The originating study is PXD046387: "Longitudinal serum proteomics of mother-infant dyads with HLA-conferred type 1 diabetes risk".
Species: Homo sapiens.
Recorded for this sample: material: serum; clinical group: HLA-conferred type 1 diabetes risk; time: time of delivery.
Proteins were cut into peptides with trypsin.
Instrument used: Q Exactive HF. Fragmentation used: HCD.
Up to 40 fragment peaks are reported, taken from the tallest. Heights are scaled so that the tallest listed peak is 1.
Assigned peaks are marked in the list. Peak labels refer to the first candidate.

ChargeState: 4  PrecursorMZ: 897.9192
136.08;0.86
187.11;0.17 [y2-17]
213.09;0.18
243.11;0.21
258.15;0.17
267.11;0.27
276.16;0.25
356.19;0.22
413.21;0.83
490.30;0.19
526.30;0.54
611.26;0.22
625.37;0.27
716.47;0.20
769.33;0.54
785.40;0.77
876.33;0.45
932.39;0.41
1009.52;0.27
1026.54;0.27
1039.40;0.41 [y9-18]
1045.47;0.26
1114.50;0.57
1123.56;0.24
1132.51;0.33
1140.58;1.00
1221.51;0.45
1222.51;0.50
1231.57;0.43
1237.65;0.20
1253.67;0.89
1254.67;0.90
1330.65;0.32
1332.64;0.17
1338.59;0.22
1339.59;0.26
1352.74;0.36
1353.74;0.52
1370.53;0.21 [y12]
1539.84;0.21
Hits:
1. C[Carbamidomethyl]SGTEASVVAPPPVVLLPDVETPSEEDC[Carbamidomethyl]MFGNGK	60%
Precursor neutral mass: 3587.648 Da